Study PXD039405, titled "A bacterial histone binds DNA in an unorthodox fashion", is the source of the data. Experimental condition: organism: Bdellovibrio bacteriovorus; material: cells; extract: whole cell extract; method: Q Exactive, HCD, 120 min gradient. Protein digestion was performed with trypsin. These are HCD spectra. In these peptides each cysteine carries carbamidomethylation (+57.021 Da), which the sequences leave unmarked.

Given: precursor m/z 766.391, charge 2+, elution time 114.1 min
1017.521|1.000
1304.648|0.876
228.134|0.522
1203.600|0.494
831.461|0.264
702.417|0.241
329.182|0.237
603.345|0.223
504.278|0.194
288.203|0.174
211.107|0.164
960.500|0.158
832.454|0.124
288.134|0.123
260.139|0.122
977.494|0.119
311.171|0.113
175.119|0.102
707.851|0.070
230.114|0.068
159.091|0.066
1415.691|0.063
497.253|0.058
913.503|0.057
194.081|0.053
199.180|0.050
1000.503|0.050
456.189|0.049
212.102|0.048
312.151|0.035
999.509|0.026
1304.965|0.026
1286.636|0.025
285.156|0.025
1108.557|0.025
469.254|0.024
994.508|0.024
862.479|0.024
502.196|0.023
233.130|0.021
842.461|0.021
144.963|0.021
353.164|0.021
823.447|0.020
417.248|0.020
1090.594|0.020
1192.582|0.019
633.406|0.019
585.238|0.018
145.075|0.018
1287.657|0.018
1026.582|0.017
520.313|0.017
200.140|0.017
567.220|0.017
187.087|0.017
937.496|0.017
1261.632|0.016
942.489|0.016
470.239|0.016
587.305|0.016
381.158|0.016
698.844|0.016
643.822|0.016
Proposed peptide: VQTWGEEVVSEIR [very high, 99%]
Formula: C67H106N18O23
Theoretical neutral mass: 1530.7678 Da
Backbone bonds with an ion: 11 of 12
Protein's organism: Bdellovibrio bacteriovorus
Measured neutral mass: 1530.767 Da
Peak annotations: y1 +R (175.119), y2 +I (288.203), y3 +E (417.248), y4 +S (504.278), y5 +V (603.345), y6 +V (702.417), y7 +E (831.461), y8 +E (960.500), y9 +G (1017.521), y10 +W (1203.600), y11 +T (1304.648), b2 +VQ (228.134), b3 +T (329.182), y8-H2O (942.489), y9-H2O (999.509), y9-NH3 (1000.503), y11-H2O (1286.636), y11-H2O++ (643.822), y12-NH3 (1415.691), y12-H2O++ (707.851), b2-NH3 (211.107), b3-H2O (311.171), b4-H2O (497.253), a2 (200.140), int QT-H2O (212.102), int QT (230.114), int TW-CO (260.139), int TW (288.134), int WGEE (502.196), imm. W (159.091)